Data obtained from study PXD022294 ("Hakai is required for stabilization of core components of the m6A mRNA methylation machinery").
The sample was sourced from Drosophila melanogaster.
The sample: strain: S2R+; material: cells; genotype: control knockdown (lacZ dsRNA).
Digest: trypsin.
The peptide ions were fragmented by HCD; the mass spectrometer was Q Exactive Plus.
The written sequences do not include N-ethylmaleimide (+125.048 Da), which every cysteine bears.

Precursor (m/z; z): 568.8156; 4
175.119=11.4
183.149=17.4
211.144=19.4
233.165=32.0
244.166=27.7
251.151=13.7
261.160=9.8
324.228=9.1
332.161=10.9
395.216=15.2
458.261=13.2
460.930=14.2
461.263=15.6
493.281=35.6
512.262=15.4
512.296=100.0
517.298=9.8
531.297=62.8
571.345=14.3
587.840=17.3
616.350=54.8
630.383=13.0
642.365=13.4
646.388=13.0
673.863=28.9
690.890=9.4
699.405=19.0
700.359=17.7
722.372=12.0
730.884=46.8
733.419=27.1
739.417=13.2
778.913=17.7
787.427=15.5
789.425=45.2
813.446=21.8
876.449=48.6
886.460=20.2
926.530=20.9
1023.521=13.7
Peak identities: y1 = 175.119 | y9^2 = 531.297 | y10^2 = 587.840 | y11^2 = 616.350 | y12^2 = 673.863 | y13^2 = 730.884 | y14^2 = 787.427 | b4 = 458.261 | b5 = 571.345 | b6 = 699.405 | b8 = 926.530 | y13-17^2 = 722.372 | y14-17^2 = 778.913
Top candidate: KLSELQLNDGLGNRPVYSLR
Estimated confidence: 0.90
Chemical formula: C99H166N30O31
Calculated monoisotopic mass: 2271.2335 Da
Mass error: -0.1 ppm
Cleavages seen: 9 of 19
From protein: Midasin (Dmel\CG13185, A8DYB0)
Residues: 1016-1035
Species: Drosophila melanogaster
Precursor neutral mass: 2271.233 Da
Order taken from the database: K1-E4, G12-L19